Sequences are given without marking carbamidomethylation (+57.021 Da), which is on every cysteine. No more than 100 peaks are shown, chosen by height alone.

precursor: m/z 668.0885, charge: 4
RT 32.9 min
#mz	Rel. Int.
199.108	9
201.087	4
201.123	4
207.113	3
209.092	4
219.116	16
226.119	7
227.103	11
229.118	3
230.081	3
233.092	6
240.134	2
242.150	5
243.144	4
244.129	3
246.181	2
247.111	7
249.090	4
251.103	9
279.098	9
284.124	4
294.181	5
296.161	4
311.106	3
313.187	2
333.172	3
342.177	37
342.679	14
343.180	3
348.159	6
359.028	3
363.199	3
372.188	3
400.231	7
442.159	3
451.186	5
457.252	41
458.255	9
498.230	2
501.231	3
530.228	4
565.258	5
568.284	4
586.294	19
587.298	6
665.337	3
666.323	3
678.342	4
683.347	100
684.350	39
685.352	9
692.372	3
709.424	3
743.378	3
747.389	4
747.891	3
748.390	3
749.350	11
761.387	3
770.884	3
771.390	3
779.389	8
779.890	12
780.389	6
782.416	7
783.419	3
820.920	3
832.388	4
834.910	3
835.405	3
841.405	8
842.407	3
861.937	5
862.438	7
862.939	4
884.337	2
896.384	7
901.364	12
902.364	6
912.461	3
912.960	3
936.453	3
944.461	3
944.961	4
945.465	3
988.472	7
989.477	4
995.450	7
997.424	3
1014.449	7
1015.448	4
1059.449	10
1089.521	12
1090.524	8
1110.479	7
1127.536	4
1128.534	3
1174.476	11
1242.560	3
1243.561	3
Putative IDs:
* NKEENGNDLIDKIGVTM[+15.9949]VPEGPAGR, confident
Modified residues: oxidation on M17 | Error: +4.6 ppm | Intensity explained: 66% | Bonds covered: 13 of 24 | From protein: Extracellular solute-binding protein family 1 (Cthe_1020, A3DE73) | Position in protein: 304-328 | Protein's organism: Acetivibrio thermocellus | Neutral mass: 2668.325 Da
Explained peaks:
199.108 int. PE-CO
201.123 int. VT
209.092 int. PE-H2O
219.116 int. M[+15.9949]V-CO
226.119 b2-NH3
227.103 int. PE
229.118 int. DL
243.144 b2
244.129 int. DK
247.111 int. M[+15.9949]V
249.090 int. TM[+15.9949]
284.124 int. PEG
333.172 y7-H2O++
342.177 y7++
342.679 y7++ 13C
343.180 y7++ 13C2
348.159 int. VTM[+15.9949]
372.188 b3
400.231 y4
451.186 b8++
457.252 y5
458.255 y5 13C
501.231 b4
568.284 y6-H2O
586.294 y6
587.298 y6 13C
665.337 y7-H2O
666.323 y7-NH3
683.347 y7
684.350 y7 13C
685.352 y7 13C2
770.884 b14++
771.390 b14++ 13C
782.416 y8
783.419 y8 13C
861.937 b16-H2O++
862.438 b16-H2O++ 13C
862.939 b16-H2O++ 13C2
884.337 b8-NH3
901.364 b8
902.364 b8 13C
944.461 b17++
944.961 b17++ 13C
945.465 b17++ 13C2
997.424 b9-NH3
1014.449 b9
1015.448 b9 13C
1127.536 b10
1128.534 b10 13C
1242.560 b11
1243.561 b11 13C

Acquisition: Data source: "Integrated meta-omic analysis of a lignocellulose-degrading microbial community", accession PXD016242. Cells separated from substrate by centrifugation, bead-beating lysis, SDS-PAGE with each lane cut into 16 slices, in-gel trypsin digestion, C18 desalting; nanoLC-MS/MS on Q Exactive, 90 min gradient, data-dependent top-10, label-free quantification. Sample details: organism: SEM1b microbial consortium (Ruminiclostridium thermocellum, Coprothermobacter proteolyticus, Methanothermobacter thermautotrophicus and others); material: cells from culture; medium: spruce cellulose medium; time: 23 h. Proteolytic enzyme: trypsin. Tandem mass spectra were obtained on Q Exactive by means of HCD fragmentation.